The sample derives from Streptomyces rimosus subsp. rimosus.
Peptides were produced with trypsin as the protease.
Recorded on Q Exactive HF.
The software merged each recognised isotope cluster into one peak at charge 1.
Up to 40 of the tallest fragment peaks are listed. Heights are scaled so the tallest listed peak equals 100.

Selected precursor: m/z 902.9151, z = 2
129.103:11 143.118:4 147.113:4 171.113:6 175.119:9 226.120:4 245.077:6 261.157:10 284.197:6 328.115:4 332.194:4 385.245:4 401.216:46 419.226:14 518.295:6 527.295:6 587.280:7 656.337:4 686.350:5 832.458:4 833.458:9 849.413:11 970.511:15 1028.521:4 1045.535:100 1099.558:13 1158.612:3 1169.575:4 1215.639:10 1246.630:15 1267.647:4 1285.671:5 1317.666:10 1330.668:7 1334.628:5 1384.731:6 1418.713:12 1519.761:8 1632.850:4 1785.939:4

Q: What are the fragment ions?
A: y1 = 175.119, y3 = 401.216, y5 = 587.280, y6 = 686.350, y7 = 849.413, y9 = 1045.535, y10 = 1158.612, y11 = 1215.639, y12 = 1330.668, b3-H2O = 328.115, GL-CO internal = 143.118, GL internal = 171.113, DE internal = 245.077

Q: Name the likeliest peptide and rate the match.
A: ETDEDGLPVYVADPER - very strong

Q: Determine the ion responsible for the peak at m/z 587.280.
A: The peak at m/z 587.280 is y5: the last 5 residues (ADPER), charge 1+.

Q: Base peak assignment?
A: Ion y9 is the peak at m/z 1045.535: the last 9 residues (PVYVADPER), charge 1+.

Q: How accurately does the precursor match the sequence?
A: The deviation from the calculated m/z of 902.9154 is -0.4 ppm.